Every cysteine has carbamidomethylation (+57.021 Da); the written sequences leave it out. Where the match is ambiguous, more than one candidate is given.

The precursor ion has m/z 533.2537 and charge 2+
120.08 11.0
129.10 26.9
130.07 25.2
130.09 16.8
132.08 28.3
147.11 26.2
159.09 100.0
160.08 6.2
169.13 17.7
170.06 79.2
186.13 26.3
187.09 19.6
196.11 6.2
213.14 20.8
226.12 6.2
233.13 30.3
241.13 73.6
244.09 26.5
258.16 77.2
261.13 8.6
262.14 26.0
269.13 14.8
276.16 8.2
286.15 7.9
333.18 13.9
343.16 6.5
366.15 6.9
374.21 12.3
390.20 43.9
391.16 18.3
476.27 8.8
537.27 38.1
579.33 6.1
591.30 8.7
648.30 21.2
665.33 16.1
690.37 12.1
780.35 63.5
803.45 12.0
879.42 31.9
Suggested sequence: WVDQFGADK
Est. probability: 99%
PTMs: none
Mass error: +0.1 ppm
Share of listed intensity explained: 57%
Order taken from the database: none
Fragment annotation:
120.08 11.0 "immonium F"
129.10 26.9 "y1-18"
130.07 25.2 "n/a"
130.09 16.8 "y1-17"
132.08 28.3 "n/a"
147.11 26.2 "y1"
159.09 100.0 "immonium W"
160.08 6.2 "n/a"
169.13 17.7 "n/a"
170.06 79.2 "n/a"
186.13 26.3 "n/a"
187.09 19.6 "n/a"
196.11 6.2 "n/a"
213.14 20.8 "n/a"
226.12 6.2 "n/a"
233.13 30.3 "n/a"
241.13 73.6 "n/a"
244.09 26.5 "internal-DQ"
258.16 77.2 "a2"
261.13 8.6 "n/a"
262.14 26.0 "y2"
269.13 14.8 "n/a"
276.16 8.2 "n/a"
286.15 7.9 "b2"
333.18 13.9 "y3"
343.16 6.5 "internal-VDQ"
366.15 6.9 "n/a"
374.21 12.3 "n/a"
390.20 43.9 "y4"
391.16 18.3 "internal-DQF"
476.27 8.8 "n/a"
537.27 38.1 "y5"
579.33 6.1 "n/a"
591.30 8.7 "n/a"
648.30 21.2 "y6-17"
665.33 16.1 "y6"
690.37 12.1 "n/a"
780.35 63.5 "y7"
803.45 12.0 "n/a"
879.42 31.9 "y8"

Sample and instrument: The study's record names Spodoptera frugiperda and Trichoplusia ni. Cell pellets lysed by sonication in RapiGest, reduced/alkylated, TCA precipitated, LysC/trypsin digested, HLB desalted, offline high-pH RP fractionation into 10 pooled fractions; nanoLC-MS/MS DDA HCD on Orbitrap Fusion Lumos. Experimental condition: strain: Sf21; material: cells; extract: tryptic peptides, high pH reversed-phase prefractionated; method: MaxQuant Andromeda peak list, HCD FTMS. Enzymatic digestion was performed using trypsin. Fragment m/z values are singly charged equivalents where a charge could be assigned, and as recorded otherwise.